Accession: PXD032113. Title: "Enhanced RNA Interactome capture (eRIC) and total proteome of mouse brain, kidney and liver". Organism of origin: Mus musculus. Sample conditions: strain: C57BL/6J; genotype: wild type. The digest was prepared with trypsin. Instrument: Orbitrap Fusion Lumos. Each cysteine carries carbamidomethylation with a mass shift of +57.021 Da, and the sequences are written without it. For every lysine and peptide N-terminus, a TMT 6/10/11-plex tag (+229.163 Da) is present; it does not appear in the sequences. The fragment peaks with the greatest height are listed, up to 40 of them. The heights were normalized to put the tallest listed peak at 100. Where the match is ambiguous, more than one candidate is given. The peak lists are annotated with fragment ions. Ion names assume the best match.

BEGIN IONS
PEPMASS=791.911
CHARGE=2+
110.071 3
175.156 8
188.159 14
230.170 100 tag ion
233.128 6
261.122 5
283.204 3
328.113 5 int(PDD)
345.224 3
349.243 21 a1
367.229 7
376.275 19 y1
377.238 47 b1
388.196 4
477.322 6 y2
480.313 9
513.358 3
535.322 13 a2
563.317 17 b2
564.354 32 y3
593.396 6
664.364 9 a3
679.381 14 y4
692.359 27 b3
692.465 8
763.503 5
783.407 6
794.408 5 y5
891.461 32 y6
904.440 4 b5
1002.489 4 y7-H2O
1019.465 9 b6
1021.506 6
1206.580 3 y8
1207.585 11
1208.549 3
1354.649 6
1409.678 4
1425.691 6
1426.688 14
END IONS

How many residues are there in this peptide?
9 residues in total.

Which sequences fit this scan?
1. FWEPDDSTK (very high)

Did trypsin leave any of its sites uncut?
Zero.

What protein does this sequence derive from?
Pumilio homolog 2 (Pum2, Q80U58), residues 24 to 32.

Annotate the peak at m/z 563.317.
The ion b2 gives the peak at m/z 563.317; it corresponds to the first 2 residues (FW), charge 1+.

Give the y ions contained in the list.
y1, y2, y3, y4, y5, y6 and y8.